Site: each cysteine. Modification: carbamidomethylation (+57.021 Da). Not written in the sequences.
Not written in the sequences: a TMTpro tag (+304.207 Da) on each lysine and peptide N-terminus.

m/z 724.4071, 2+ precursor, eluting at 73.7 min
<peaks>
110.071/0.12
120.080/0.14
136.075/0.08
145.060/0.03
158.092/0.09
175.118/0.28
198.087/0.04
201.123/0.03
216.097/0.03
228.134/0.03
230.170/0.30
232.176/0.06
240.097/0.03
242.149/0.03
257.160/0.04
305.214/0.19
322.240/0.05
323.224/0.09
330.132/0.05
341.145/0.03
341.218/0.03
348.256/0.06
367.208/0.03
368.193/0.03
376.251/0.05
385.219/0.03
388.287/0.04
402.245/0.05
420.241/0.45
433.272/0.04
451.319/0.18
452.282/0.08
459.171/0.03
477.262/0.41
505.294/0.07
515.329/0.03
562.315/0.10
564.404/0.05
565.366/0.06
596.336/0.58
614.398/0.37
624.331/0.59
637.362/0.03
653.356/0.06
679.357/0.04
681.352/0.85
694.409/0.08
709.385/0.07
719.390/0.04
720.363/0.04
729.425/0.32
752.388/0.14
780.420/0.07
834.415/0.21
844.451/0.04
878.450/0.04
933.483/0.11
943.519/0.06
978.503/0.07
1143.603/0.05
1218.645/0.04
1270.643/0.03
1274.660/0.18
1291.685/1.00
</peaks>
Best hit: AEVDDVIQVR
Conf.: secure, 99%
PTMs: only the fixed ones
Monoisotopic mass: 1446.8003 Da
Matched intensity: 25%
From protein: Coagulation factor V (F5, O88783)
Location: 1610-1619
Observed mass: 1446.800 Da
Explained peaks:
614.398 y5
729.425 y6
175.118 y1
834.415 b5
305.214 intact tag
933.483 b6
158.092 y1-NH3
505.294 b2
348.256 a1
943.519 y8
330.132 int VDD
376.251 b1
402.245 y3
257.160 y2-NH3
719.390 b4
844.451 y7
459.171 int EVDD
385.219 y3-NH3
515.329 y4
341.218 int VIQ

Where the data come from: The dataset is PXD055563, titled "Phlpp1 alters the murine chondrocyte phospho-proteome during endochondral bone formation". This one is from Mus musculus. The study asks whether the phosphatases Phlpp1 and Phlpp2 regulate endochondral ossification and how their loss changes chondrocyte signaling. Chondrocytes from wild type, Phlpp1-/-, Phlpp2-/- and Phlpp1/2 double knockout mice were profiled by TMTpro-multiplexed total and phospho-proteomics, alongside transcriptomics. Sample details: material: chondrocytes; extract: total protein (unenriched); fraction: 03. The protein sample was treated with trypsin for digestion. MS instrument: Orbitrap Fusion Lumos.